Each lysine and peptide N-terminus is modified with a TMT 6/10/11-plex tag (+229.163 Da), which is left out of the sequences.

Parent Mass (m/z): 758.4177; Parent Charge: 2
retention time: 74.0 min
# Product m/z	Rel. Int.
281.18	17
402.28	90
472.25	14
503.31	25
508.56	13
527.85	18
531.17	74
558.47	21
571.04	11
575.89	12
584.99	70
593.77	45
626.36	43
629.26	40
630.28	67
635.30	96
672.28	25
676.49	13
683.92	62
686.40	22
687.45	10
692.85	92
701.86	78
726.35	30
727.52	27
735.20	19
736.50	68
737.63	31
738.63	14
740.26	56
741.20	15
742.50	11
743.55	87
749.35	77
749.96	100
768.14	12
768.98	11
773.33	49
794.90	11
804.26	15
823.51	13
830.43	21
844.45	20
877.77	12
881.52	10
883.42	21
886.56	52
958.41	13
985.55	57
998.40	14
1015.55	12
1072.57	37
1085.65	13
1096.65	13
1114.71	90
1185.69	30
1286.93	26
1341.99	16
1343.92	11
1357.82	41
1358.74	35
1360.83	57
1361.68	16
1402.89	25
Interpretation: GDEVLTNGGLVGR (almost certain)
Chemical formula: C61[13C]4H111N18[15N]O22
Mass error: -3.1 ppm
Share of listed intensity explained: 38%
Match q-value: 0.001
Measured neutral mass: 1514.821 Da
Peak identities:
m/z 558.47: y_6+
m/z 672.28: y_7+
m/z 773.33: y_8+
m/z 886.56: y_9+
m/z 985.55: y_10+
m/z 1114.71: y_11+
m/z 402.28: b_2+
m/z 531.17: b_3+
m/z 630.28: b_4+
m/z 743.55: b_5+
m/z 844.45: b_6+
m/z 958.41: b_7+
m/z 1015.55: b_8+
m/z 1072.57: b_9+
m/z 1185.69: b_10+
m/z 1096.65: y_11-H2O+
m/z 998.40: b_8-NH3+
m/z 503.31: a_3+
m/z 749.35: prec-H2O++

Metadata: Enzymatic digestion was performed using trypsin. Recorded with CID fragmentation (instrument: Orbitrap Fusion Lumos). Low-resolution MS/MS; allow 0.5 m/z on fragment masses.